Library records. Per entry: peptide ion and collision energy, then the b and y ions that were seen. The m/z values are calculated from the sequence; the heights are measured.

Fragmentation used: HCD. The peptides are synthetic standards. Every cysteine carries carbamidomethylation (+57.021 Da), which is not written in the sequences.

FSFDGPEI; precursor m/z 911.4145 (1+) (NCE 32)
235.108 | 29.0 b_2
261.145 | 8.0 y_2
358.197 | 100.0 y_3
415.219 | 28.0 y_4
497.203 | 9.0 b_4
530.246 | 7.0 y_5
677.314 | 6.0 y_6

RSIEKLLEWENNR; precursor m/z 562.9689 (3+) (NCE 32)
175.119 | 16.1 y_1
244.140 | 1.8 b_2
289.162 | 3.6 y_2
357.224 | 10.7 b_3
359.667 | 5.4 y_5(2+)
364.227 | 42.8 b_6(2+)
403.205 | 26.8 y_3
420.769 | 21.4 b_7(2+)
480.730 | 1.8 y_7(2+)
485.290 | 10.7 b_8(2+)
486.267 | 41.1 b_4
532.247 | 46.4 y_4
578.330 | 3.6 b_9(2+)
614.362 | 57.1 b_5
642.851 | 1.8 b_10(2+)
718.327 | 100.0 y_5
727.446 | 28.6 b_6
840.530 | 5.4 b_7
847.369 | 75.0 y_6
960.453 | 39.3 y_7
969.573 | 5.4 b_8
1073.537 | 7.1 y_8

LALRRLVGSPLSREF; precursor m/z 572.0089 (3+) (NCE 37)
166.086 | 44.0 y_1
185.128 | 30.0 b_2
226.119 | 1.0 y_3(2+)
295.129 | 2.0 y_2
298.213 | 1.0 b_3
305.711 | 52.0 b_5(2+)
362.253 | 9.0 b_6(2+)
374.703 | 70.0 y_6(2+)
411.787 | 6.0 b_7(2+)
418.219 | 4.0 y_7(2+)
440.298 | 14.0 b_8(2+)
451.230 | 6.0 y_3
483.814 | 72.0 b_9(2+)
532.340 | 8.0 b_10(2+)
538.262 | 55.0 y_4
588.882 | 60.0 b_11(2+)
610.415 | 7.0 b_5
630.857 | 12.0 y_11(2+)
632.398 | 39.0 b_12(2+)
651.346 | 43.0 y_5
748.399 | 100.0 y_6
765.449 | 7.0 y_13(2+)
800.968 | 3.0 y_14(2+)
835.431 | 16.0 y_7
892.452 | 52.0 y_8
991.521 | 13.0 y_9
1104.605 | 9.0 y_10
1263.790 | 1.0 b_12

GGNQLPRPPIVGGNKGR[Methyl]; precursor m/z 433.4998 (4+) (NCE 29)
115.050 | 11.0 b_2
189.135 | 3.0 y_1
229.093 | 5.0 b_3
246.156 | 5.0 y_2
273.161 | 3.0 y_5(2+)
301.672 | 14.0 y_6(2+)
336.870 | 2.0 y_10(3+)
351.206 | 14.0 y_7(2+)
357.152 | 3.0 b_4
374.251 | 2.0 y_3
388.904 | 5.0 y_11(3+)
410.725 | 2.0 b_8(2+)
421.254 | 100.0 y_12(3+)
456.275 | 5.0 y_9(2+)
458.949 | 23.0 y_13(3+)
488.294 | 2.0 y_4
501.635 | 4.0 y_14(3+)
504.801 | 13.0 y_10(2+)
539.650 | 5.0 y_15(3+)
545.315 | 6.0 y_5
582.852 | 3.0 y_11(2+)
602.337 | 33.0 y_6
631.378 | 54.0 y_12(2+)
687.920 | 15.0 y_13(2+)
701.405 | 15.0 y_7
1008.595 | 2.0 y_10